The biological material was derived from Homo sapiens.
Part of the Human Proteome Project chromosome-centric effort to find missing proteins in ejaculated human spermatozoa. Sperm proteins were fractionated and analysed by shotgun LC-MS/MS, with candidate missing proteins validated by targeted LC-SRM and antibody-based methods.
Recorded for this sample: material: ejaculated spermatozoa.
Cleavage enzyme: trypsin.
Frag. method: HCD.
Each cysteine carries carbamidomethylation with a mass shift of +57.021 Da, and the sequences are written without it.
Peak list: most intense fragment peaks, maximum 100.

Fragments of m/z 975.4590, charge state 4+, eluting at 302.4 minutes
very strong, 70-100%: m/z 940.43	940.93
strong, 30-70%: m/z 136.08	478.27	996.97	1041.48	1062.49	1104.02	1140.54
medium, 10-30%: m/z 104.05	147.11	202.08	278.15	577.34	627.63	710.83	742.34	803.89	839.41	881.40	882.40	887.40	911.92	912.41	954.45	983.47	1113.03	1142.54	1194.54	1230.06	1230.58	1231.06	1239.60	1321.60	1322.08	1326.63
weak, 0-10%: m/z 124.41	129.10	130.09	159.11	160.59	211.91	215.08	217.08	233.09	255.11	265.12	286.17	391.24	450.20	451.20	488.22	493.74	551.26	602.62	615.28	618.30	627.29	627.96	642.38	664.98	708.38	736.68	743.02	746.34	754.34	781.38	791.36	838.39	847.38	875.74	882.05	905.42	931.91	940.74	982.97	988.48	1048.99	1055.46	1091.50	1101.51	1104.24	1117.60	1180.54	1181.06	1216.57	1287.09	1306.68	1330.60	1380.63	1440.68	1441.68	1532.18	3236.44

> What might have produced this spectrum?
  FRGQERPDDFTASVSEGIMTYANSVVSDMMVSIMK (prob. 99%)

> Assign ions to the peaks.
104.05 imm M, 129.10 y1-H2O, 130.09 y1-NH3, 136.08 imm Y, 147.11 y1, 202.08 int(NS), 215.08 int(MT-H2O), 217.08 int(SE), 233.09 int(MT), 265.12 int(TY), 278.15 y2, 286.17 int(SVV), 391.24 y3, 450.20 int(TYAN), 478.27 y4, 493.74 b8++, 551.26 b9++, 577.34 y5, 618.30 b5, 627.29 b17+++, 664.98 b18+++, 708.38 y6, 710.83 b12++, 742.34 b20+++, 754.34 b13++, 803.89 b14++, 838.39 b15-H2O++, 839.41 y7, 887.40 b24+++, 911.92 b16++, 912.41 b16++ 13C, 931.91 b17-NH3++, 940.43 b17++, 940.93 b17++ 13C, 954.45 y8, 988.48 b18-NH3++, 996.97 b18++, 1041.48 y9, 1062.49 b19++, 1101.51 b9, 1104.02 b20-H2O++, 1113.03 b20++, 1140.54 y10, 1194.54 b21++, 1230.06 b22++, 1230.58 b10-H2O, 1231.06 y23-H2O++, 1239.60 y11, 1287.09 b23++, 1321.60 b24-H2O++, 1322.08 b24-NH3++, 1326.63 y12, 1330.60 b24++, 1440.68 y13, 1441.68 y13 13C